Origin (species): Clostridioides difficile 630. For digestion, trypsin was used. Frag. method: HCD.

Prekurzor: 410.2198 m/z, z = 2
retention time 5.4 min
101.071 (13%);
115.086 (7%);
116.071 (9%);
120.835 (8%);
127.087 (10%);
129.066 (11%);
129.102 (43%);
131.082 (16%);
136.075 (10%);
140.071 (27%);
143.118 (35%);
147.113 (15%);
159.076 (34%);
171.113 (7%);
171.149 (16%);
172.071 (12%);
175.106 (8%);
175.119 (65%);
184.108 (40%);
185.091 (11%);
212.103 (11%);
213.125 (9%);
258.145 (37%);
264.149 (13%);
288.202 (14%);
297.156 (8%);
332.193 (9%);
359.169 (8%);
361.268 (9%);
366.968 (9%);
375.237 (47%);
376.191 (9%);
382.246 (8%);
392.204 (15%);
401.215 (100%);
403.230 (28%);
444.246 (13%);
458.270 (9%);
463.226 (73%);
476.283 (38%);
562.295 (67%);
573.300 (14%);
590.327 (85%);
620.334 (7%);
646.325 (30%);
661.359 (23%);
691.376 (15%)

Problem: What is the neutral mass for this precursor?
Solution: Mass (neutral) 818.425 Da, computed as (m/z − 1.00728) × 2.

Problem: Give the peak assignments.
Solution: 175.119 is y1 +R | 288.202 is y2 +I | 375.237 is y3 +S | 476.283 is y4 +T | 590.327 is y5 +N | 691.376 is y6 +T | 458.270 is y4-H2O | 573.300 is y5-NH3 | 212.103 is b2-H2O | 101.071 is a1 | 401.215 is precursor-H2O++

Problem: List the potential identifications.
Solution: QTNTSIR
Match probability: 99%

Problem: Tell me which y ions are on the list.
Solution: y1, y2, y3, y4, y5 and y6.

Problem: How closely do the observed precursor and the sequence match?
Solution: Compared with the calculated m/z (410.2196), the error amounts to +0.5 ppm.

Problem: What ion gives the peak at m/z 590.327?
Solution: That's y5 at m/z 590.327, in other words the last 5 residues (NTSIR), charge 1+.